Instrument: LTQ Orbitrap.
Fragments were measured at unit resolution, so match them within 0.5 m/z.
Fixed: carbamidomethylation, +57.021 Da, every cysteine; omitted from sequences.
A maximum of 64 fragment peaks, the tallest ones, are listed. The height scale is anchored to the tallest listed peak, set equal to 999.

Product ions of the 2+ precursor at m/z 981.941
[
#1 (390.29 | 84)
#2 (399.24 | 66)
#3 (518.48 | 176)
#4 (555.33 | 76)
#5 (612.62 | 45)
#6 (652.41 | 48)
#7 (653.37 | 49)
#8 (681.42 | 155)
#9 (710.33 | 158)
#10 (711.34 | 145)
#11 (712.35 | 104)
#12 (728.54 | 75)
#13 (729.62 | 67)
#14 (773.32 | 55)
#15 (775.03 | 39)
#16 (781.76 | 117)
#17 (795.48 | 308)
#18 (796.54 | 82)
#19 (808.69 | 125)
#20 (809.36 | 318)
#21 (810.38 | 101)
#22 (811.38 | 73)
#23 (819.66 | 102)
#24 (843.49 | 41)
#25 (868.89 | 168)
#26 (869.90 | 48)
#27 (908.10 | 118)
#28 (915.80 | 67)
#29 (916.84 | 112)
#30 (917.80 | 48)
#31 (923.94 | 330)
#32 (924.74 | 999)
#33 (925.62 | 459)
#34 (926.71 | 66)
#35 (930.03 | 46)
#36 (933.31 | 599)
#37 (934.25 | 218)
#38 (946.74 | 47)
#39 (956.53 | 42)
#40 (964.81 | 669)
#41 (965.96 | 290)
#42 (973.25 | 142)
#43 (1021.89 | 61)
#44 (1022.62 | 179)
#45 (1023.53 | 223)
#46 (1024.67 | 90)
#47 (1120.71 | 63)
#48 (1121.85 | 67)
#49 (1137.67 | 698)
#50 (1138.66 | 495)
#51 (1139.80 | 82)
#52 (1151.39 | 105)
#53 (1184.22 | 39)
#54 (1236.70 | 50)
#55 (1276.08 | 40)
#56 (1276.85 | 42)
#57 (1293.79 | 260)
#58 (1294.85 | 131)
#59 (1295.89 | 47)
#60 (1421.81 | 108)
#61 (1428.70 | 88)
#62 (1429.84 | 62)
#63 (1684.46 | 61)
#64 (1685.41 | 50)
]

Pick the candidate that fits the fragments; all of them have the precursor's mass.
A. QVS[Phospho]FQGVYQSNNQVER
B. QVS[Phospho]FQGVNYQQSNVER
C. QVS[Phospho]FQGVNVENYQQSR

(C)
Matches among the b and y ions: 6 for A, 7 for B and 12 for C.

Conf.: 0.99
Fragment assignments: 390.29 y3 | 518.48 y4 | 652.41 b5-H2O | 653.37 b5-NH3 | 681.42 y5 | 710.33 b6-NH3 | 728.54 b7-H3PO4 | 795.48 y6 | 796.54 y6 isotope | 809.36 b7-NH3 | 810.38 b7-NH3 isotope | 819.66 y14-H3PO4^2 | 924.74 y7 | 925.62 y7 isotope | 933.31 parent-H3PO4^2 | 973.25 parent-H2O^2 | 1022.62 b9-NH3 | 1023.53 y8 | 1024.67 y8 isotope | 1120.71 y9-NH3 | 1137.67 y9 | 1138.66 y9 isotope | 1236.70 y10 | 1276.85 y11-NH3 | 1293.79 y11 | 1294.85 y11 isotope | 1421.81 y12 | 1428.70 b12-NH3 | 1429.84 b12-NH3 isotope